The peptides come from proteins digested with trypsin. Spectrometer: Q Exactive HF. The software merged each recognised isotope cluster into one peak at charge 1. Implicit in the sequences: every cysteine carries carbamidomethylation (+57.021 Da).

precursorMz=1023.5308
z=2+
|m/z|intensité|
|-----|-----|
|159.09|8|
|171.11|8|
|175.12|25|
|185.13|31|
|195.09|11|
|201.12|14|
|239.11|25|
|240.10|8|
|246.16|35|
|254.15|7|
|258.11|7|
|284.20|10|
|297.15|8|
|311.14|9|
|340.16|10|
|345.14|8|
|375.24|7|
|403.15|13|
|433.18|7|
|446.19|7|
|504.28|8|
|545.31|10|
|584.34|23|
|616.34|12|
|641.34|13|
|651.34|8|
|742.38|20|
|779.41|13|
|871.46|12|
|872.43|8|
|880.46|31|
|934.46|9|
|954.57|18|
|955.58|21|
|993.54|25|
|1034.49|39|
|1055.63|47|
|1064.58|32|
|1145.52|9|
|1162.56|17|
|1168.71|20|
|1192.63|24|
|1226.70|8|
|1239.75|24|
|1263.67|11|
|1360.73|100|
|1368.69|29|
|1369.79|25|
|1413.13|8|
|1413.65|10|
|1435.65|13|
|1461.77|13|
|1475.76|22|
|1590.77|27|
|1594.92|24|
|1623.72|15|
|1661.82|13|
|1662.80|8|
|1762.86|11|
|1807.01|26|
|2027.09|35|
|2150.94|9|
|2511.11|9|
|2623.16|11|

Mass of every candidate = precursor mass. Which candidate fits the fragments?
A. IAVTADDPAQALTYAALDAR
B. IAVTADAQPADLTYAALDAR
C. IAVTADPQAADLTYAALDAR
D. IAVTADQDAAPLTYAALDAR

Choice A (IAVTADDPAQALTYAALDAR). Number of matched b and y ions: 17 for A, 13 for B, 13 for C and 13 for D.

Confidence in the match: secure
Explained peaks:
ion	m/z
y1	175.12
y2	246.16
y5	545.31
y6	616.34
y7	779.41
y8	880.46
y9	993.54
y10	1064.58
y11	1192.63
y12	1263.67
y13	1360.73
y14	1475.76
y15	1590.77
y16	1661.82
y17	1762.86
b2	185.13
b3	284.20
int(TADD)	403.15